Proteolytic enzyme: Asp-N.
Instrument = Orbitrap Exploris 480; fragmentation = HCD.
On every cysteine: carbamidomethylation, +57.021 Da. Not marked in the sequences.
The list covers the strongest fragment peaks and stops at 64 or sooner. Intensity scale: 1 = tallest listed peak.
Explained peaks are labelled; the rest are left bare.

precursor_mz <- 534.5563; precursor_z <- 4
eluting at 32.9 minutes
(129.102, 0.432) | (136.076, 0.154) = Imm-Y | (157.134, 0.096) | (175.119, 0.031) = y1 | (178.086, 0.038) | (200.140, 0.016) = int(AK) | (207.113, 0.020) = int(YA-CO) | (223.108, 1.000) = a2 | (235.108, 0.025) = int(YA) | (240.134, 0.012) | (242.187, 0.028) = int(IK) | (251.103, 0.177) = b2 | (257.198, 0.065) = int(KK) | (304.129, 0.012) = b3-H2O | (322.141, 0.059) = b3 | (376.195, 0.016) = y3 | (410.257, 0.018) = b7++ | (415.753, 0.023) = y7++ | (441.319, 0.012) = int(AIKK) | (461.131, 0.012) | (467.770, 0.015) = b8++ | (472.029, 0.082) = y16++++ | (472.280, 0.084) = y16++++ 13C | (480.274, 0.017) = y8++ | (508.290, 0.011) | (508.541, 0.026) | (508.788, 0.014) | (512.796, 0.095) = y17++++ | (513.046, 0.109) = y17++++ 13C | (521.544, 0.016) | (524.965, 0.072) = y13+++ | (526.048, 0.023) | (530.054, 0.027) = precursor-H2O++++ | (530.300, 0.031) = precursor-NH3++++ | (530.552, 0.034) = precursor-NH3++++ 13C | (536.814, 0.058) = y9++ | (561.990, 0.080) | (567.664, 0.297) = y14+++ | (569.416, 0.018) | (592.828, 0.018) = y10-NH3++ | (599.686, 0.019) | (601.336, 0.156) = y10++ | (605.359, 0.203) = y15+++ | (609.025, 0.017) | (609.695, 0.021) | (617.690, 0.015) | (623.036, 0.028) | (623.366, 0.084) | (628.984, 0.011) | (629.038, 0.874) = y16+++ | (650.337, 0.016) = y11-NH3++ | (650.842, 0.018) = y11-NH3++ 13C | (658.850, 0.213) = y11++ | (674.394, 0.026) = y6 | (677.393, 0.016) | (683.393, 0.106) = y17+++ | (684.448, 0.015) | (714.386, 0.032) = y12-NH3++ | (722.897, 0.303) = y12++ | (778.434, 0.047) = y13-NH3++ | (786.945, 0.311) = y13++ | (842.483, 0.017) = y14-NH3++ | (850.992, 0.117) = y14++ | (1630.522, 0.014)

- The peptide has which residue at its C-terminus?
  That is arginine (R).

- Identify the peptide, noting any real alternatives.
  SYAIKKKDELERVAKSNR
Posterior probability: 0.99